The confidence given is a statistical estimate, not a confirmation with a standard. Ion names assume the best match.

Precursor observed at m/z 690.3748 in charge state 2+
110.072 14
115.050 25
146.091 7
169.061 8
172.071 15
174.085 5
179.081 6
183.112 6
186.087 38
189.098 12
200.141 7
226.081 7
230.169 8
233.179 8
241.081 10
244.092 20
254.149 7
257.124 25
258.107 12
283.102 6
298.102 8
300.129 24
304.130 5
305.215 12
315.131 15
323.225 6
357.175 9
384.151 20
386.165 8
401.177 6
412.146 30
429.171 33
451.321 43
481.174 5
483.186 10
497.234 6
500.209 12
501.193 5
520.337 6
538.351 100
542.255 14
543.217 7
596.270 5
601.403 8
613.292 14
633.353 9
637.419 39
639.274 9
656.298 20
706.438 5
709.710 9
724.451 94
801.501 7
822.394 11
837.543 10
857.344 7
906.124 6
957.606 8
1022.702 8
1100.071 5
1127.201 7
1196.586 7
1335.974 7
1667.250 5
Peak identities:
169.061 → b2-NH3
186.087 → b2
305.215 → tag ion
401.177 → a4
412.146 → b4-NH3
429.171 → b4
451.321 → y1
543.217 → b5
637.419 → y3
639.274 → b6-NH3
656.298 → b6
706.438 → y4-H2O
724.451 → y4
837.543 → y5
Possible identities:
  QGQDNLSSVK[+304.2071]: firm
PTMs: a TMTpro tag on K10 | Chemical formula: C51[13C]7H99N15[15N]2O21 | Calculated monoisotopic mass: 1378.7377 Da | Error: -1.9 ppm | Intensity explained: 38% | Cleavages seen: 6 of 9 | Protein: Endoplasmic reticulum resident protein 29 (ERP29, P30040) | Position in protein: 183-192 | Protein's organism: Homo sapiens

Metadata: Species of origin: Homo sapiens. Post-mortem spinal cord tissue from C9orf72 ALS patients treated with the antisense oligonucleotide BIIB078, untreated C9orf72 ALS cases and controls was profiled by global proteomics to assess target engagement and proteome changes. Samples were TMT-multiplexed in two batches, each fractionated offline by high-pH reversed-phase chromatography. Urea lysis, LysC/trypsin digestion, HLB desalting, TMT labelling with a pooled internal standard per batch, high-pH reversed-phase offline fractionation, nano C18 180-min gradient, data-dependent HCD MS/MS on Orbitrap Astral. Experimental condition: run type: fraction series; material: spinal cord tissue; extract: high-pH reversed-phase peptide fraction; fraction: 43. Protease for the digest: trypsin. MS instrument: Orbitrap Astral | fragmentation: HCD.